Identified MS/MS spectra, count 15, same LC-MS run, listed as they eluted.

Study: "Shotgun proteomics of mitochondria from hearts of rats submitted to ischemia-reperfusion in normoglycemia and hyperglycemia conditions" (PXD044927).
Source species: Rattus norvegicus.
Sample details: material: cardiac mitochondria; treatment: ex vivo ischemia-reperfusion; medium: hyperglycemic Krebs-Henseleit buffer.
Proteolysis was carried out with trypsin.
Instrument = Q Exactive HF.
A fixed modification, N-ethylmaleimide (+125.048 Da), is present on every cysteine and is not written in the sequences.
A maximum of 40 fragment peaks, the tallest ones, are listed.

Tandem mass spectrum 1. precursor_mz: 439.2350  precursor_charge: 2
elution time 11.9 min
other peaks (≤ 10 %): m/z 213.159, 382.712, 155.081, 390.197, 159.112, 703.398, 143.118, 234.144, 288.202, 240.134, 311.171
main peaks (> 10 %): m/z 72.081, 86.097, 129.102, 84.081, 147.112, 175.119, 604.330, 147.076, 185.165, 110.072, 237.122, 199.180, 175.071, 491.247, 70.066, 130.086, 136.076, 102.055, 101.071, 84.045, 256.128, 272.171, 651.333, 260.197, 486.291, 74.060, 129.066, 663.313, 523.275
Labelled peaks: 147.112 y1 +K | 390.197 y3 +NE | 491.247 y4 +T | 604.330 y5 +L | 703.398 y6 +V | 175.071 b2 +SS | 129.102 y1-H2O | 130.086 y1-NH3 | 237.122 y4-H2O++ | 256.128 b3-H2O | 147.076 a2 | 185.165 int. VL-CO | 213.159 int. VL | 72.081 immonium V | 74.060 immonium T | 84.045 immonium E-H2O | 84.081 immonium K-NH3 | 86.097 immonium L/I | 102.055 immonium E
Best hit: SSVLTNEK (confidence 99%)

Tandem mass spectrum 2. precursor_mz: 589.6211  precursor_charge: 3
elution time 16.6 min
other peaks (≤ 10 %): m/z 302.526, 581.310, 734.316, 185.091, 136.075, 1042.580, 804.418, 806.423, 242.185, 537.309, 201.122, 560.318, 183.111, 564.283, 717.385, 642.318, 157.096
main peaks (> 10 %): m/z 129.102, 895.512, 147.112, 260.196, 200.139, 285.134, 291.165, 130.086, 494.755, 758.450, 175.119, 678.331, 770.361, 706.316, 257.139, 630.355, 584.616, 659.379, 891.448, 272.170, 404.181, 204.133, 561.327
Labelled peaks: 147.112 y1 +K | 260.196 y2 +L | 678.331 y6 | 806.423 y7 +K | 706.316 y12++ | 770.361 y13++ +K | 129.102 y1-H2O | 130.086 y1-NH3 | 242.185 y2-H2O | 200.139 a2
Best hit: NLKSEEEMKSSEDLK (confidence 90%)

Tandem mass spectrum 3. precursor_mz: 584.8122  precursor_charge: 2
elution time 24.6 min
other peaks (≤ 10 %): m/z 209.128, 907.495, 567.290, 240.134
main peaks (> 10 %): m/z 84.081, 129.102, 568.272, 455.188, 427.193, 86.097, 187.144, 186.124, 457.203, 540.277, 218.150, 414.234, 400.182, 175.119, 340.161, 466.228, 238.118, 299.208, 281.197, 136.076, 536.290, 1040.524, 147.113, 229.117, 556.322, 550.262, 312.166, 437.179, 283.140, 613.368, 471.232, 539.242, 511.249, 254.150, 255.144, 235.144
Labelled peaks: 175.119 y1 +R | 613.368 y5 | 1040.524 y8 +AQC | 84.081 immonium K-NH3 | 86.097 immonium L/I
Best hit: KAQCPIVER (confidence 90%)

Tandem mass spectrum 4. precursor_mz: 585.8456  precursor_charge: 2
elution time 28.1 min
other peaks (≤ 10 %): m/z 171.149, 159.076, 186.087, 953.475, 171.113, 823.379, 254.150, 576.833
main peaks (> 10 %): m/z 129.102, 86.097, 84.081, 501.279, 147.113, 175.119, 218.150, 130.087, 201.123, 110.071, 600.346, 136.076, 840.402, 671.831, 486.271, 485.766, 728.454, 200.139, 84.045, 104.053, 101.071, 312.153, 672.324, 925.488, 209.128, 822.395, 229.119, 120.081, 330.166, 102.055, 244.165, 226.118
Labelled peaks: 175.119 y1 +R | 501.279 y5 | 600.346 y6 +V | 229.119 b2 +EV | 330.166 b3 +T | 312.153 b3-H2O | 102.055 a1 | 201.123 a2 | 226.118 int. PAG | 84.045 immonium E-H2O | 84.081 immonium K-NH3 | 86.097 immonium L/I
Best hit: EVTIKVPAGTR (confidence 99%)

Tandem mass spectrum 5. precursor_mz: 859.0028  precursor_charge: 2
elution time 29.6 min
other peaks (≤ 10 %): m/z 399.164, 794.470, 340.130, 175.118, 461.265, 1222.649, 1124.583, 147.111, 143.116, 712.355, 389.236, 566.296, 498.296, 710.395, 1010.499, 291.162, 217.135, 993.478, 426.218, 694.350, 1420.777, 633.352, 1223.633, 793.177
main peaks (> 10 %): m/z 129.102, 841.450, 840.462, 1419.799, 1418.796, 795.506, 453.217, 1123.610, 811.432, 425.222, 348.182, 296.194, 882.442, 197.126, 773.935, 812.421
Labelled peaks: 147.111 y1 +K | 498.296 y4 +THI | 811.432 y7 +PSE | 1123.610 y10 +IQA | 1418.796 y13 +PVV | 129.102 y1-H2O | 143.116 a2 | 1419.799 y13 13C
Best hit: AVKPVVIQAPSETHIK (confidence 90%)

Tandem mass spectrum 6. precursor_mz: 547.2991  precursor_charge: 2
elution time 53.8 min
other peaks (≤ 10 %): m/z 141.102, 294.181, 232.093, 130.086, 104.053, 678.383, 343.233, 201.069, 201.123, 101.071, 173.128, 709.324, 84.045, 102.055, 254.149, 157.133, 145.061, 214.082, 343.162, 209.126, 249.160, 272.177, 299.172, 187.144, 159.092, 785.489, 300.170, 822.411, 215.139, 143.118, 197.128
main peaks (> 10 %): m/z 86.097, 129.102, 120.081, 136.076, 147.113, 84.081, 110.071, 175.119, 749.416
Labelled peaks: 147.113 y1 +K | 294.181 y2 +F | 678.383 y6 | 749.416 y7 +A | 145.061 b2 +SG | 232.093 b3 +S | 129.102 y1-H2O | 130.086 y1-NH3 | 214.082 b3-H2O | 173.128 int. SL-CO | 201.123 int. SL | 343.162 int. AAEA | 84.045 immonium E-H2O | 84.081 immonium K-NH3 | 86.097 immonium L/I | 102.055 immonium E | 120.081 immonium F
Best hit: SGSLAAEAIFK (confidence 99%)

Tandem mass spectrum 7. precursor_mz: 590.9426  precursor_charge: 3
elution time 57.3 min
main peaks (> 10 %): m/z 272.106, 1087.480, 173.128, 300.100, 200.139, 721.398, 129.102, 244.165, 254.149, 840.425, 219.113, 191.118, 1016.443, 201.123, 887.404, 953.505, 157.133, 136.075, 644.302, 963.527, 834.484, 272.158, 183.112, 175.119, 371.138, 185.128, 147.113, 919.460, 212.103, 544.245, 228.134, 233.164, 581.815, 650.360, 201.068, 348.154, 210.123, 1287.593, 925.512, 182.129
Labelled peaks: 147.113 y1 +K | 887.404 y7 | 1016.443 y8 +E | 1087.480 y9 +A | 544.245 y9++ | 1287.593 y11 +SI | 644.302 y11++ | 300.100 b2 +AC | 371.138 b3 +A | 129.102 y1-H2O | 272.106 a2 | 254.149 int. ALS-H2O | 272.158 int. ALS
Best hit: ACALSIAESCRPGDK (confidence 99%)
Likely also present: FAELAQIYAR, charge 2, m/z 591.32; its peaks: 175.119 y1 | 219.113 b2 | 348.154 b3 | 650.360 y5 | 721.398 y6 | 834.484 y7 | 963.527 y8

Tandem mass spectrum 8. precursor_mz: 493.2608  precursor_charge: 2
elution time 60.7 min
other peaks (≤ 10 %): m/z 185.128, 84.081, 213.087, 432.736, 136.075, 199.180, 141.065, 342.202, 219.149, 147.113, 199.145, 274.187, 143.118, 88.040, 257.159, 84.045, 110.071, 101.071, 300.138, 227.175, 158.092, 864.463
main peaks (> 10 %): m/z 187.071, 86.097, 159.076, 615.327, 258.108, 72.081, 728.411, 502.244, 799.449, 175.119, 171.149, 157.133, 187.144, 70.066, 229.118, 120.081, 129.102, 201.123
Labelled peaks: 175.119 y1 +R | 274.187 y2 +V | 502.244 y3 +C | 615.327 y4 +L | 728.411 y5 +L | 799.449 y6 +A | 187.071 b2 +DA | 258.108 b3 +A | 158.092 y1-NH3 | 257.159 y2-NH3 | 88.040 a1 | 159.076 a2 | 157.133 int. AL-CO | 185.128 int. AL | 199.180 int. LL-CO | 227.175 int. LL | 72.081 immonium V | 86.097 immonium L/I
Best hit: DAALLCVR (confidence 99%)

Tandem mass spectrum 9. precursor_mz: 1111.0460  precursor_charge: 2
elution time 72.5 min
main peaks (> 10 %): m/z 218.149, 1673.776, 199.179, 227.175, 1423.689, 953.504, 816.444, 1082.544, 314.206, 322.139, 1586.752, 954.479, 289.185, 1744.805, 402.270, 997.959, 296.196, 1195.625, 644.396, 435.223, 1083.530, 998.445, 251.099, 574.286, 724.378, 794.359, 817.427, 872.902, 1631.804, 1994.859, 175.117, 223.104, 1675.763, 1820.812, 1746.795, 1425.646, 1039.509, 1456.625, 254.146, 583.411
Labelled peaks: 218.149 y2 +AK | 289.185 y3 +A | 402.270 y4 +L | 644.396 y6 +LE | 816.444 y8 +GD | 953.504 y9 +H | 1082.544 y10 +E | 1195.625 y11 +I | 1423.689 y12 +C | 1586.752 y13 +Y | 1673.776 y14 +S | 1744.805 y15 +A | 872.902 y15++ | 997.959 y17++ +SY | 227.175 b2 +LL | 314.206 b3 +S | 296.196 b3-H2O | 199.179 a2 | 251.099 int. SY | 322.139 int. SYA | 435.223 int. LSYA
Best hit: LLSYASYCIEHGDLELAAK (confidence 99%)

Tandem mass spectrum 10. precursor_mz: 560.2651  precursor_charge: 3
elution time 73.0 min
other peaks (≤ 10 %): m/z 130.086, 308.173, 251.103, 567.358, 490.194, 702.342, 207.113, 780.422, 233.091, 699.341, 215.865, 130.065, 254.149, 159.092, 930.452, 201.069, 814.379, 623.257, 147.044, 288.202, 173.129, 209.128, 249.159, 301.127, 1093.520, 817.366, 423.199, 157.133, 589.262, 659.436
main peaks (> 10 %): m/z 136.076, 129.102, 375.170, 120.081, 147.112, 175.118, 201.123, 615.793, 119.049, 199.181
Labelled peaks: 147.112 y1 +K | 375.170 y2 +C | 490.194 y3 +D | 589.262 y4 +V | 702.342 y5 +I | 817.366 y6 +D | 930.452 y7 +L | 1093.520 y8 +Y | 615.793 y9++ +H | 129.102 y1-H2O | 130.086 y1-NH3 | 251.103 a2 | 301.127 int. HY | 308.173 int. GIH | 423.199 int. DGIH | 136.076 immonium Y
Best hit: YDGIHYLDIVDCK (confidence 99%)

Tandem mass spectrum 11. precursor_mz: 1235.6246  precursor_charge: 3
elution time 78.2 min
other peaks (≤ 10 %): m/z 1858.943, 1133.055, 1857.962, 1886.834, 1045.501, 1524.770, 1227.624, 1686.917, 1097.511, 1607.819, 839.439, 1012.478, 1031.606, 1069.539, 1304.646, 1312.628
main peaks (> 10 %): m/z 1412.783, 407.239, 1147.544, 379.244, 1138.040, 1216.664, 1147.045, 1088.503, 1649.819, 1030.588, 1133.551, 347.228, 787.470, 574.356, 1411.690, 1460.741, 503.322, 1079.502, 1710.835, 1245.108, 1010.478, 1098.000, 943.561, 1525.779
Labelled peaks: 347.228 y3 +SLK | 503.322 y5 +GV | 574.356 y6 +A | 787.470 y8 +NV | 943.561 y10 +GV | 1030.588 y11 +S | 1216.664 y12 +W | 1412.783 y14 +PV | 1857.962 y19 | 1649.819 y31++ | 407.239 b4 | 1069.539 b9 | 1312.628 b11 +GW | 1411.690 b12 +V | 1524.770 b13 +L | 1710.835 b15 +GE | 1010.478 b18++ +HGD | 1097.511 b20++ +SS | 1147.045 b21++ +V | 1245.108 b23++ +PV | 1088.503 b20-H2O++ | 1138.040 b21-H2O++ | 379.244 a4 | 1147.544 b21++ 13C | 1525.779 b13 13C
Best hit: LGVHPLSCHGWVLGEHGDSSVPVWSGVNVAGVSLK (confidence 99%)

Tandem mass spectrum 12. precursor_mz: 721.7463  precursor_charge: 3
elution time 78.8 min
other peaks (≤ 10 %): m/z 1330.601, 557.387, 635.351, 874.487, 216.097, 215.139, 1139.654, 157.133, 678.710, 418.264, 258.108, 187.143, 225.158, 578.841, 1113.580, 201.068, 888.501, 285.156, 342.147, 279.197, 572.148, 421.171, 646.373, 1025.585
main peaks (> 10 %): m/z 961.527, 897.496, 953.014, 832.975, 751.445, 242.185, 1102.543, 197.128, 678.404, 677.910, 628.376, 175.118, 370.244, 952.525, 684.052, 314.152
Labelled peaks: 175.118 y1 +R | 557.387 y4 +IIR | 279.197 y4++ | 578.841 y10++ | 628.376 y11++ +V | 677.910 y12++ +V | 751.445 y13++ +F | 832.975 y14++ +Y | 897.496 y15++ +E | 961.527 y16++ +Q | 684.052 y17+++ +K | 242.185 b2 +LK | 370.244 b3 +Q | 1139.654 y10-NH3 | 952.525 y16-H2O++ | 953.014 y16-NH3++ | 225.158 b2-NH3 | 187.143 int. TL-CO | 197.128 int. TL-H2O | 215.139 int. TL | 258.108 int. QE | 421.171 int. QEY
Best hit: LKQEYFVVAATLQDIIRR (confidence 99%)
Likely also present: ICCDLEVLASK, charge 2, m/z 722.35; its peaks: 342.147 b2 | 418.264 y4 | 646.373 y6 | 874.487 y8 | 1102.543 y9 | 1330.601 y10

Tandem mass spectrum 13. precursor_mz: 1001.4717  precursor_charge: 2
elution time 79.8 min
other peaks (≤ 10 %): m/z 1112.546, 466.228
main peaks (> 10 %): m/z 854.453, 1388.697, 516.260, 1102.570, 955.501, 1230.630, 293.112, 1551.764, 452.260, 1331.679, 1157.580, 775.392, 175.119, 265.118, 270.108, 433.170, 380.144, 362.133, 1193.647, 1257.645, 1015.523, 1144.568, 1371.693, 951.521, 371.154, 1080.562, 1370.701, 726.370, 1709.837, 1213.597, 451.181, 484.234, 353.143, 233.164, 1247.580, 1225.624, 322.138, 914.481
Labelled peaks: 175.119 y1 +R | 854.453 y6 | 955.501 y7 +T | 1102.570 y8 +F | 1230.630 y9 +Q | 1331.679 y10 +T | 1388.697 y11 +G | 1551.764 y12 +Y | 1709.837 y14 +SA | 293.112 b2 +YE | 380.144 b3 +S | 451.181 b4 +A | 1213.597 y9-NH3 | 362.133 b3-H2O | 433.170 b4-H2O | 265.118 a2 | 322.138 int. SAY
Best hit: YESAYGTQFTPCQLLR (confidence 99%)

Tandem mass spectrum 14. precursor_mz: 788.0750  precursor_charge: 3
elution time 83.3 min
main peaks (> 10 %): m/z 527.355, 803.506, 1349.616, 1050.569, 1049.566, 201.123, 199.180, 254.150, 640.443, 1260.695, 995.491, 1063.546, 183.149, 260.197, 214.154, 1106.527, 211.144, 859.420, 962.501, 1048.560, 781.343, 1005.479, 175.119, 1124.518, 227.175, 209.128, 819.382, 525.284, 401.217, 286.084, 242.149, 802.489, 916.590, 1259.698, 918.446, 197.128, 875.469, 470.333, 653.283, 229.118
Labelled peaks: 260.197 y2 +LK | 470.333 y4 +PI | 527.355 y5 +G | 640.443 y6 +L | 803.506 y7 +Y | 916.590 y8 +L | 286.084 b2 +GC
Best hit: GCASTGVIMSVNNSLYLGPILK (confidence 90%)

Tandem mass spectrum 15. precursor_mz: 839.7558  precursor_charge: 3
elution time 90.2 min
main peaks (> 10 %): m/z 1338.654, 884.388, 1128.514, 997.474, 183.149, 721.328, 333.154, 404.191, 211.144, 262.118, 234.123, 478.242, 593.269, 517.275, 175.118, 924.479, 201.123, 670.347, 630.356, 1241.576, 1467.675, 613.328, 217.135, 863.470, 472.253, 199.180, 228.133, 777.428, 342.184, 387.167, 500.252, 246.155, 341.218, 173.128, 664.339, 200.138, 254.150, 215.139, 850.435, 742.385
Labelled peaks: 175.118 y1 +R | 246.155 y2 +A | 478.242 y4 +MT | 593.269 y5 +D | 721.328 y6 +Q | 884.388 y7 +Y | 997.474 y8 +L | 1128.514 y9 +M | 1338.654 y11 +PI | 262.118 b2 +NF | 333.154 b3 +A | 404.191 b4 +A | 517.275 b5 +L | 630.356 b6 +L | 850.435 b8 +GY | 387.167 b4-NH3 | 500.252 b5-NH3 | 613.328 b6-NH3 | 670.347 b7-NH3 | 234.123 a2 | 173.128 int. SI-CO | 183.149 int. PI-CO | 201.123 int. SI | 211.144 int. PI | 342.184 int. PIM
Best hit: NFAALLGYSIEPIMLYQDMTAR (confidence 99%)